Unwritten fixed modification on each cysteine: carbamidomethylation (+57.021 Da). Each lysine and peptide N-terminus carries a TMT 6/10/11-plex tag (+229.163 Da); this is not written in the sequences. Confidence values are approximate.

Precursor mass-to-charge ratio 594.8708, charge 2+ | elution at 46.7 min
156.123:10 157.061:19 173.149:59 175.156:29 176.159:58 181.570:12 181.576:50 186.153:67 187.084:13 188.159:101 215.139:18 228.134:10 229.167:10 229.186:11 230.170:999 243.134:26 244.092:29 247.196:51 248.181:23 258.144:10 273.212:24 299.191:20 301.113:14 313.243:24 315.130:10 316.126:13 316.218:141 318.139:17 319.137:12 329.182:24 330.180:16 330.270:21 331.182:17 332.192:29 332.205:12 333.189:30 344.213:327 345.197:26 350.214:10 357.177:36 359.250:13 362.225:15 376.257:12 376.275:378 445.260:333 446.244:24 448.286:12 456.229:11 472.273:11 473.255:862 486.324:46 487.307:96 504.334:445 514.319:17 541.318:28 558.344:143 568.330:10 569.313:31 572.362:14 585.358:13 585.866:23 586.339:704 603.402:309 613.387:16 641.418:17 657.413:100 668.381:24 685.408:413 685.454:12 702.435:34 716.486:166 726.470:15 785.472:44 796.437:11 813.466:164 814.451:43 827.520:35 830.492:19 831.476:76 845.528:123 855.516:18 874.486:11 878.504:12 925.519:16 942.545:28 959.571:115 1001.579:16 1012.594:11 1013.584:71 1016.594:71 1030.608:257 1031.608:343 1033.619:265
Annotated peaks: 376.275: y1 +K; 603.402: y4 +GGL; 716.486: y5 +L; 345.197: b1 +D; 473.255: b2 +Q; 586.339: b3 +L; 813.466: b6 +GGL; 359.250: y1-NH3; 827.520: y6-NH3; 456.229: b2-NH3; 568.330: b3-H2O; 569.313: b3-NH3; 796.437: b6-NH3; 445.260: a2; 558.344: a3; 785.472: a6; 585.866: precursor-H2O++; 228.134: internal LGG; 230.170: intact tag
Assignment: DQLGGLK
Certainty: weak, 45%
Alternatives: another sequence or form [weak, 55%]
Precursor neutral mass: 1187.727 Da

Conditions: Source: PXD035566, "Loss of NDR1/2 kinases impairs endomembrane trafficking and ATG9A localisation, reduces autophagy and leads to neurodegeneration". Species: Mus musculus. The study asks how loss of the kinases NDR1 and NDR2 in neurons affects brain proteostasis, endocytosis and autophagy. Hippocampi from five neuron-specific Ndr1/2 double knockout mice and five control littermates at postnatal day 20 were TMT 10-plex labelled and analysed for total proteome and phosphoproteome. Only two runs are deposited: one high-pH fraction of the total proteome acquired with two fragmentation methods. The sample: strain: C57BL/6J background; material: hippocampus; time: postnatal day 20; extract: total proteome (phospho-enrichment flow-through), high-pH reversed-phase fraction; tmt mix: 5 control and 5 Ndr1/2 double knockout hippocampi; fraction: high-pH fraction 4. The protease used was trypsin. Mass spectrometer Orbitrap Eclipse, fragmentation HCD.